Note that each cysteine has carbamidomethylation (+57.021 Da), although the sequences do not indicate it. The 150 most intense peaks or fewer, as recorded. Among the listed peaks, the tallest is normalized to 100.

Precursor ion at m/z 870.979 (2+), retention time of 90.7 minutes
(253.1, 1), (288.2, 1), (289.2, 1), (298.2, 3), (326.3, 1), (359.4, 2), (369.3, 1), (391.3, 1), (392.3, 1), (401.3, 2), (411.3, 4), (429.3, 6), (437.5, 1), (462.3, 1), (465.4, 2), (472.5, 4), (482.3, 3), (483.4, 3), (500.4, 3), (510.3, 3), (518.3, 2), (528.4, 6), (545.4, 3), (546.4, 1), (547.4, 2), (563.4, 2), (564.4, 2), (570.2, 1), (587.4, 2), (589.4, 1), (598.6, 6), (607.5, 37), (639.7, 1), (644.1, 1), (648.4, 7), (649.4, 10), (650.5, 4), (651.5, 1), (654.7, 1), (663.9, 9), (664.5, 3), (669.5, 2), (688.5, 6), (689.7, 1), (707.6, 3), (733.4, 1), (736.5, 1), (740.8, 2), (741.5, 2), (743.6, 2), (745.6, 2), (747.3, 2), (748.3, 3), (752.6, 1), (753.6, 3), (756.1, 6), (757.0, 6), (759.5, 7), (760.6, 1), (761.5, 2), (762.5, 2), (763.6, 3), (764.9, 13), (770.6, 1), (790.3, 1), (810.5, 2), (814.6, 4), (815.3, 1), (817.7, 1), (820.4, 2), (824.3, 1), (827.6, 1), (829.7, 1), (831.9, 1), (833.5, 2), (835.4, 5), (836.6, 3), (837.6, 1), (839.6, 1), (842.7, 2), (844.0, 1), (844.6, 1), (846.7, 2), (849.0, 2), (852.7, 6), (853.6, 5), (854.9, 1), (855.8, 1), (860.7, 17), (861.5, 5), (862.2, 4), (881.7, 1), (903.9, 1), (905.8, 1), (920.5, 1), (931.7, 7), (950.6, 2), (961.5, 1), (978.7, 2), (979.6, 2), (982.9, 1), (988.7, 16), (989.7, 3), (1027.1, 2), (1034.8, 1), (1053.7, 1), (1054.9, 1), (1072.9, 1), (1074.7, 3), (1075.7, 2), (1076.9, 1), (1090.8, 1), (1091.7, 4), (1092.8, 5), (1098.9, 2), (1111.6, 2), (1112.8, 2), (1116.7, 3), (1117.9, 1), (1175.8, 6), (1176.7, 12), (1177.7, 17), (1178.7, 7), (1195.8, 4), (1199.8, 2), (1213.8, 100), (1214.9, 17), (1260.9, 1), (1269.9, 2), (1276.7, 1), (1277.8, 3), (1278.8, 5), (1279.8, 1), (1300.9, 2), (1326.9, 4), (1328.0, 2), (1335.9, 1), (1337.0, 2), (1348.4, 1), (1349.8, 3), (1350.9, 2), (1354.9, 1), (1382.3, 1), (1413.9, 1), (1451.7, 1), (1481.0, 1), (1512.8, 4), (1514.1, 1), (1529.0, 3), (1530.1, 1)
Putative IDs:
* LVN(deam)SLPQGATATDLALR: firm
Mods: deamidation on N3
Molecular formula: C75H129N21O26
Calculated monoisotopic mass: 1739.9418 Da
Protein's organism: Staphylococcus aureus
Neutral mass: 1739.943 Da
Matched peaks: 1213.8 = y12; 607.5 = b6-H2O or y12^2+; 1214.9 = y12 isotope; 860.7 = y8; 988.7 = y10; 764.9 = y15^2+; 663.9 = y13^2+; 759.5 = y7; 931.7 = y9; 688.5 = y6; 528.4 = b5; 861.5 = y8 isotope; 814.6 = y16^2+; 1326.9 = y13; 862.2 = precursor-H2O^2+; 472.5 = y4; 1195.8 = y12-H2O; 989.7 = y10 isotope; 510.3 = b5-H2O; 1529.0 = y15; 753.6 = b7; 707.6 = y14^2+; 1116.7 = y11; 500.4 = a5; 1269.9 = b13; 359.4 = y3; 1328.0 = y13 isotope; 1530.1 = y15 isotope; 689.7 = y6 isotope; 760.6 = y7 isotope

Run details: Biological source: Staphylococcus aureus subsp. aureus str. Newman. Recorded for this sample: strain: Newman; material: cells; medium: chemically defined medium without methionine; treatment: methionine addition after methionine deprivation; dose: 10 mM methionine; time: 240 min after methionine addition; method: Orbitrap Elite, label-free. Enzymatic digestion was performed using trypsin. The peptide ions were fragmented by CID. Fragment tolerance: 0.5 m/z.